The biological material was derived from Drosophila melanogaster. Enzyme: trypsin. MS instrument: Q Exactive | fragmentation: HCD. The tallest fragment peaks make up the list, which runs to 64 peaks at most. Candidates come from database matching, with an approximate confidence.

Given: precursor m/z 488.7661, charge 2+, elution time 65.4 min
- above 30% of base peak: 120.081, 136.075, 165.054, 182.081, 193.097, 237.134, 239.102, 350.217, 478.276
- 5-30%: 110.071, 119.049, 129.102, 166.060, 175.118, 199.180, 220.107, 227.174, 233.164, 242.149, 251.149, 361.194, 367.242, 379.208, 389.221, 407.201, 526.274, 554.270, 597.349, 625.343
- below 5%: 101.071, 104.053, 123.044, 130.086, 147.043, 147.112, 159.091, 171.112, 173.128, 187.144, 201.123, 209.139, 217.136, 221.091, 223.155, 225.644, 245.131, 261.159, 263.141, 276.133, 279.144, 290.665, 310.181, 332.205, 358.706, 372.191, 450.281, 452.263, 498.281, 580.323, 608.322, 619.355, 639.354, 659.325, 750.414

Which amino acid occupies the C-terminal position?
Tyrosine, i.e. Y.

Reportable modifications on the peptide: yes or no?
No.

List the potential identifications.
1) VHLQFLGY (prob. 99%)

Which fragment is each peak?
101.071 imm. Q, 110.071 imm. H, 120.081 imm. F, 136.075 imm. Y, 171.112 LG internal, 182.081 y1, 209.139 a2, 221.091 y2-H2O, 223.155 HL-CO internal, 233.164 FL-CO internal, 237.134 b2, 239.102 y2, 242.149 LQ internal, 251.149 HL internal, 261.159 FL internal, 276.133 QF internal, 332.205 b3-H2O, 350.217 b3, 379.208 HLQ internal, 389.221 b7-H2O++, 450.281 a4, 478.276 b4, 526.274 HLQF internal, 597.349 a5, 608.322 b5-NH3, 625.343 b5